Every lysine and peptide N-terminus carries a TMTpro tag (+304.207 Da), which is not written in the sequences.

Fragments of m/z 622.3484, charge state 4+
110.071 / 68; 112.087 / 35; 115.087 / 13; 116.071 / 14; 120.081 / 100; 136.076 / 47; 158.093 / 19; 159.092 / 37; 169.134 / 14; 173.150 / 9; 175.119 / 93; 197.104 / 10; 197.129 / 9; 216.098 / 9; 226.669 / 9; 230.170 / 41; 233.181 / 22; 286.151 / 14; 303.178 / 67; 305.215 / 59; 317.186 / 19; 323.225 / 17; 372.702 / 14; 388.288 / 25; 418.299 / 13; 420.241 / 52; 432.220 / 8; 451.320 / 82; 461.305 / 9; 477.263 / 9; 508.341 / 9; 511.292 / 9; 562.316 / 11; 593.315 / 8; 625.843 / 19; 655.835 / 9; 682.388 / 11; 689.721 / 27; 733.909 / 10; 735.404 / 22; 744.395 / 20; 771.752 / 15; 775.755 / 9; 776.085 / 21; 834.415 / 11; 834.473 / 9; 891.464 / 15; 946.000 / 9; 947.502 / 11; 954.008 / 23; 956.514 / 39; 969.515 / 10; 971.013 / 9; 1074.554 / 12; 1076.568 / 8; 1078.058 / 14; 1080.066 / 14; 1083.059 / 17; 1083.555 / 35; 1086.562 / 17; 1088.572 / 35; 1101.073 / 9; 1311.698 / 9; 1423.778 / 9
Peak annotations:
ion	m/z
y1 +R	175.12
y2 +Q	303.18
y3 +E	432.22
y6²⁺ +MQK	562.32
y14³⁺	689.72
b1 +N(+0.98)	420.24
b2 +G	477.26
b3²⁺ +R	317.19
b6²⁺ +QFL	511.29
b8²⁺ +TQ	625.84
b9²⁺ +L	682.39
y1-NH3	158.09
y2-NH3	286.15
b4-NH3	744.40
b4-NH3²⁺	372.70
b5-NH3	891.46
imm. R-NH3	112.09
imm. F	120.08
whole tag	305.22
What it could be:
- N(+0.98)GRQFLTQLMQKEQR: 99%
Modifications: deamidation on N1
Calculated monoisotopic mass: 2485.3721 Da
Precursor error: -3.0 ppm
Bond coverage: 9 of 14
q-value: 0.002
Source protein: Splicing factor 3A subunit 1 (SF3A1, Q15459)
Residues: 177-191
Species: Homo sapiens
Stretches of unproven order: Q4-L6, T7-Q8, M10-K12

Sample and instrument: In terms of species, the sample is from Homo sapiens. Experimental condition: strain: LNCaP; material: nuclear lysate. The digestion used trypsin. Instrument: Orbitrap Exploris 480 (fragmentation by HCD).